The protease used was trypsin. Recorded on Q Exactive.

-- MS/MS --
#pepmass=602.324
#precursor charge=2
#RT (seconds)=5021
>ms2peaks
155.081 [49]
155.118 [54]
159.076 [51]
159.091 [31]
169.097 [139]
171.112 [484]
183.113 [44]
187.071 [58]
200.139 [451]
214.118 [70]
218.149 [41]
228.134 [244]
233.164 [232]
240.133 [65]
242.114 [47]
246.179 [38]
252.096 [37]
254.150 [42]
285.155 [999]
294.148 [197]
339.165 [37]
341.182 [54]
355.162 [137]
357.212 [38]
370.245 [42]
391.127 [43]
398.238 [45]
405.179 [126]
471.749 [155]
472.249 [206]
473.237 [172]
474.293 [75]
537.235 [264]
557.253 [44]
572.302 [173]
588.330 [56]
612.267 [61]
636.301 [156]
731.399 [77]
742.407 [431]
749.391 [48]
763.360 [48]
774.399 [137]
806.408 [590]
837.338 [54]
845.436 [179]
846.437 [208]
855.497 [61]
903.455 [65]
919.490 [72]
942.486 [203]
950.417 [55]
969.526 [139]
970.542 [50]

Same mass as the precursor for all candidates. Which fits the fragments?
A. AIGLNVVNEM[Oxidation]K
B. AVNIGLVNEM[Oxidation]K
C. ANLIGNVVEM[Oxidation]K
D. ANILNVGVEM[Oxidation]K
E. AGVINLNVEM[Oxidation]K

B, that is, AVNIGLVNEM[Oxidation]K. b and y ions matched to peaks: 3 for A, 9 for B, 1 for C, 1 for D and 4 for E.

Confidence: secure, 99%
Labelled peaks: {"b3": 285.16, "y7": 806.41, "b2": 171.11, "y7-CH4SO": 742.41, "y4": 537.24, "y2": 294.15, "y5-CH4SO": 572.30, "y4-CH4SO": 473.24, "y5": 636.30, "y3-H2O": 405.18, "y8": 919.49, "y8-CH4SO": 855.50, "y6": 749.39, "b4": 398.24, "NEM[Oxidation] internal": 391.13, "a4": 370.25}
Probable second peptide in the scan: FLPAADEQIAK (2+), giving y2 218.15, y5 588.33, y7 774.40, y8 845.44, y9 942.49